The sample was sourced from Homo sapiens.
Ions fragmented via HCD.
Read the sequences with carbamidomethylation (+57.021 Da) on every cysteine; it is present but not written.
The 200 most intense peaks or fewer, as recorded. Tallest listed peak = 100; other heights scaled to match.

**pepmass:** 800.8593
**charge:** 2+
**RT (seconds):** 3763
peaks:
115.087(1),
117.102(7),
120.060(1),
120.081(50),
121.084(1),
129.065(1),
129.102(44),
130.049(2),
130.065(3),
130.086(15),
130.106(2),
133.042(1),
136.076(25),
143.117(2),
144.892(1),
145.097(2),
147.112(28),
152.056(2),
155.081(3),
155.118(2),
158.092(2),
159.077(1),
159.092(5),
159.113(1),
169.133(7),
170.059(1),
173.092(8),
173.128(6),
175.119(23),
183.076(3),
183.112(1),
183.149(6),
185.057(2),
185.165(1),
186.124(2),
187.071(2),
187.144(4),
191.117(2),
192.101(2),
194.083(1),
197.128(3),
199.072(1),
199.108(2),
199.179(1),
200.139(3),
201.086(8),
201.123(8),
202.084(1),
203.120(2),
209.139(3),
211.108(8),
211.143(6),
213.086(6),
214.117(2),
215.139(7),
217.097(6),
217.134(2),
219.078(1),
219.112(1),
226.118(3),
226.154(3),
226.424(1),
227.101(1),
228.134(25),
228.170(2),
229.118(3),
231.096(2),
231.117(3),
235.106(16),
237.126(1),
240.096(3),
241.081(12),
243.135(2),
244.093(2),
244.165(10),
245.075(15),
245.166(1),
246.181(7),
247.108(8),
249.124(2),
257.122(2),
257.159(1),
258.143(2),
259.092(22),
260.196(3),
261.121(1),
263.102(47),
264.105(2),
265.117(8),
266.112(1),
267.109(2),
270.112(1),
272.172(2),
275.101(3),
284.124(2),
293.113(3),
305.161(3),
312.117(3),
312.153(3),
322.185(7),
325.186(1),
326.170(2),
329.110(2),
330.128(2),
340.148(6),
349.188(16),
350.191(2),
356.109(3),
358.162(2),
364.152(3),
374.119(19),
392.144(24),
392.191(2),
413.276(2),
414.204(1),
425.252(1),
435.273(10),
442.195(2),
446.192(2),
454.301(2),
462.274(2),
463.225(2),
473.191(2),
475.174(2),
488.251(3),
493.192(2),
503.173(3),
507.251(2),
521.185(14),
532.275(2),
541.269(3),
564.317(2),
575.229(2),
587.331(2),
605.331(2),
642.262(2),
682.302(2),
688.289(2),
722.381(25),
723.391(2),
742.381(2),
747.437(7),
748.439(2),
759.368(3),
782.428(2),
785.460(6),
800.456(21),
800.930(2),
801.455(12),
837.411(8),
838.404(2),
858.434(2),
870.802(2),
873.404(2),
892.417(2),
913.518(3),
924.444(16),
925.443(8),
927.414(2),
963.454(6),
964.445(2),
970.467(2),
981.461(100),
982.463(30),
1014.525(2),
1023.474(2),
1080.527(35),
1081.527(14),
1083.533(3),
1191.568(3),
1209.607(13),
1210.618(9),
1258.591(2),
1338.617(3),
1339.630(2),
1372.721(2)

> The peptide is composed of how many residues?
Peptide length = 14 residues.

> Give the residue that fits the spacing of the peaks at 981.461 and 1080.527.
The difference is 99.066, which corresponds to valine (V), residue mass 99.068.

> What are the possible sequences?
FDEEVGSDSAELFR (prob. 0.99)

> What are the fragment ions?
ion	m/z
immonium F	120.081
immonium F M+1	121.084
y1-NH3	158.092
internal SA	159.077
internal AE-CO	173.092
y1	175.119
internal AE-H2O	183.076
internal AE	201.086
internal EV-CO	201.123
internal EV-H2O	211.108
internal EL-CO	215.139
internal EV	229.118
internal EE-CO	231.096
a2	235.106
internal EE-H2O	241.081
internal EL	243.135
internal DE	245.075
internal EE	259.092
b2	263.102
b2 M+1	264.105
y2-NH3	305.161
y2	322.185
internal EEV-H2O	340.148
internal DEE-H2O	356.109
internal EEV	358.162
a3	364.152
internal DEE	374.119
b3	392.144
y3	435.273
a4	493.192
b4-H2O	503.173
b4	521.185
y4	564.317
y6	722.381
y6 M+1	723.391
y7	837.411
y8	924.444
y8 M+1	925.443
y9-H2O	963.454
y9-NH3	964.445
y9	981.461
y9 M+1	982.463
y10	1080.527
y10 M+1	1081.527
y11-H2O	1191.568
y12	1338.617
y12 M+1	1339.630

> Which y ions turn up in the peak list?
y1, y2, y3, y4, y6, y7, y8, y9, y10 and y12.